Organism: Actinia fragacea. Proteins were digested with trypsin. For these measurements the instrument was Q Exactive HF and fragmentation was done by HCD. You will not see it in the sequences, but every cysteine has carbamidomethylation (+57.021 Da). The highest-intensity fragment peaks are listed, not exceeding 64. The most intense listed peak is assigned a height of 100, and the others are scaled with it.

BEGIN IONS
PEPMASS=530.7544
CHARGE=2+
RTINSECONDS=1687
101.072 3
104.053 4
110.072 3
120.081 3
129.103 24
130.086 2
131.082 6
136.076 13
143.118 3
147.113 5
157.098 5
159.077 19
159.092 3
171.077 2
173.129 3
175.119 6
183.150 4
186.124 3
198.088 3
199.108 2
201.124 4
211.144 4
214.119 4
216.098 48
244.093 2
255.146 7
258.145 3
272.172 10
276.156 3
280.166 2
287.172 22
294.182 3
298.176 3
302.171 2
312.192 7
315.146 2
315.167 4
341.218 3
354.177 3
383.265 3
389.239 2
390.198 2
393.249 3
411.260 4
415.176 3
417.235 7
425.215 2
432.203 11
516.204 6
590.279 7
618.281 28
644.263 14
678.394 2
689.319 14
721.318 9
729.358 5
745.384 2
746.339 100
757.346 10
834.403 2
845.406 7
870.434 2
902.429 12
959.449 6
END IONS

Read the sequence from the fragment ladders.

Since the precursor at m/z 530.7544 has charge 2+, its neutral mass is 1059.494 Da.

y series, C-terminal residue first, counted from water plus a proton (19.018):
y1 175.119: +156.101 = R
y2 272.172: +97.053 = P
y3 432.203: +160.031 = C(+57.02)
y4 618.281: +186.078 = W
y5 689.319: +71.038 = A
y6 746.339: +57.020 = G
y7 845.406: +99.067 = V
y8 902.429: +57.023 = G
y9 959.449: +57.020 = G
Taking the last y ion from MH+ leaves 101.05 = T

The b series goes from the N-terminus, and its starting value is a proton (1.007):
b2 159.077: +158.070 = perhaps A + S, or G + T (order unknown)
b3 216.098: +57.021 = G
b4 315.167: +99.069 = V

TGGVGAWCPR, calculated mass 1059.492 Da, is the peptide that was matched.

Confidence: confident
What each peak is: 175.119 = y(1); 272.172 = y(2); 432.203 = y(3); 618.281 = y(4); 689.319 = y(5); 746.339 = y(6); 845.406 = y(7); 902.429 = y(8); 959.449 = y(9); 159.077 = b(2); 216.098 = b(3); 315.167 = b(4); 255.146 = y(2)-NH3; 415.176 = y(3)-NH3; 198.088 = b(3)-H2O; 354.177 = b(5)-H2O; 425.215 = b(6)-H2O; 131.082 = a(2); 287.172 = a(4); 129.103 = int. GV-CO; 157.098 = int. GV; 214.119 = int. GGV; 315.146 = int. GAW; 159.092 = immonium W